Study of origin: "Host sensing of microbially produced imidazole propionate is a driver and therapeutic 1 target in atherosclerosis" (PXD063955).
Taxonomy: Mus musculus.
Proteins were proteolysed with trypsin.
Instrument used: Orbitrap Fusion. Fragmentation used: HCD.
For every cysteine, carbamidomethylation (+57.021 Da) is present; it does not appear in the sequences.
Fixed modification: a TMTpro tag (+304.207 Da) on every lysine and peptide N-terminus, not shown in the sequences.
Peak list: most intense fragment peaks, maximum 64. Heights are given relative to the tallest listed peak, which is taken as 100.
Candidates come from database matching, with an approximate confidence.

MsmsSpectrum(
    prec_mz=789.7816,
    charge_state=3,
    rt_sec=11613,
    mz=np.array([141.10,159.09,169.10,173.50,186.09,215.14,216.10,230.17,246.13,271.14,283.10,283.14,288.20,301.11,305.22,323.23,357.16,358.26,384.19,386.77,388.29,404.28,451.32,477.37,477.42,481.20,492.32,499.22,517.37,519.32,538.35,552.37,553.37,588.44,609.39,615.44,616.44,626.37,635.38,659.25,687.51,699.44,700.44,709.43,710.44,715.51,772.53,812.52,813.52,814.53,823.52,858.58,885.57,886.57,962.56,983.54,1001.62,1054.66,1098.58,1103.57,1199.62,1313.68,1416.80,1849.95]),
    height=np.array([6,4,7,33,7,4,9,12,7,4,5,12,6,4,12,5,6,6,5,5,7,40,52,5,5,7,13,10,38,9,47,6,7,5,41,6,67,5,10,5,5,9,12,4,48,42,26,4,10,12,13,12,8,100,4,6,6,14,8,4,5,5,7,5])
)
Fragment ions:
- 141.10: int(PA-CO)
- 169.10: int(PA)
- 186.09: int(AN)
- 215.14: int(LT)
- 216.10: int(NT)
- 271.14: int(VGN)
- 283.14: int(NPA)
- 305.22: cleaved tag
- 384.19: int(PANT)
- 404.28: b1
- 451.32: y1
- 499.22: int(PANTN(deam))
- 517.37: b2
- 538.35: y2
- 588.44: a3
- 609.39: y3
- 616.44: b3
- 659.25: int(PANTN(deam)C)
- 687.51: a4
- 710.44: y4
- 715.51: b4
- 772.53: b5
- 823.52: y5
- 858.58: a6
- 886.57: b6
- 1054.66: b8
- 1098.58: y7
- 1199.62: y8
- 1313.68: y9
Best hit: VIVVGNPANTN(deam)CLTASK, probability 98%
Modifications: deamidation on N11
Chemical formula: C90[13C]14H177N23[15N]4O32S
Calculated monoisotopic mass: 2366.3125 Da
Precursor error: +4.4 ppm
Intensity explained: 71%
Cleavages seen: 14 of 16
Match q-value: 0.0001
From protein: Malate dehydrogenase, cytoplasmic (Mdh1, P14152)
Residues: 126-142
Organism: Mus musculus
Observed mass: 2366.323 Da